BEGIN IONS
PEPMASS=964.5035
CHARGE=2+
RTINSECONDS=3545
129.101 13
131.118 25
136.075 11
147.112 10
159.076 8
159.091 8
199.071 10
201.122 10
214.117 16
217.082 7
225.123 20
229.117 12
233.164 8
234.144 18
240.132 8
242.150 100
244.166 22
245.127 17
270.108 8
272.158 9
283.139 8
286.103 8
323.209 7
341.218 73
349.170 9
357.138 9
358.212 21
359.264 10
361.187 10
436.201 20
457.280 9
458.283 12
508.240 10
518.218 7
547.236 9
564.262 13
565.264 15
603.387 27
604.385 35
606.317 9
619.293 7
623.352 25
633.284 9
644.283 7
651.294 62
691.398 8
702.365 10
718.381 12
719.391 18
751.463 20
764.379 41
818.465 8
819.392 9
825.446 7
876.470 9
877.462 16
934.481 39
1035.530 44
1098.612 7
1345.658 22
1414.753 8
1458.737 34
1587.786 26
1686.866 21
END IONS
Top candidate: LQVELD[Dehydrated]NVTGLLSQSDSK
Reliability: high
Other possibilities: nothing close
Modifications: dehydration on D6
Formula: C82H138N22O31
Calculated monoisotopic mass: 1926.9898 Da
Share of listed intensity explained: 59%
Annotation:
| m/z | ion |
|---|---|
| 242.150 | b2 |
| 341.218 | b3 |
| 651.294 | y6 |
| 1035.530 | y10 |
| 764.379 | y7 |
| 934.481 | y9 |
| 1458.737 | y14 |
| 1587.786 | y15 |
| 1345.658 | y13 |
| 1686.866 | y16 |
| 436.201 | y4 |
| 225.123 | b2-NH3 |
| 234.144 | y2 |
| 877.462 | y8 |
| 214.117 | internal NV |
| 129.101 | y1-H2O |
| 564.262 | y5 |
| 229.117 | internal VE |
| 147.112 | y1 |
| 201.122 | internal VT |
| 349.170 | y3 |
| 547.236 | y5-NH3 |
| 633.284 | y6-H2O |
| 272.158 | internal TGL |
| 159.076 | internal TG |
| 323.209 | b3-H2O |

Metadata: Protein cleavage by trypsin. Spectra were acquired by HCD fragmentation; the instrument was Orbitrap Fusion Lumos.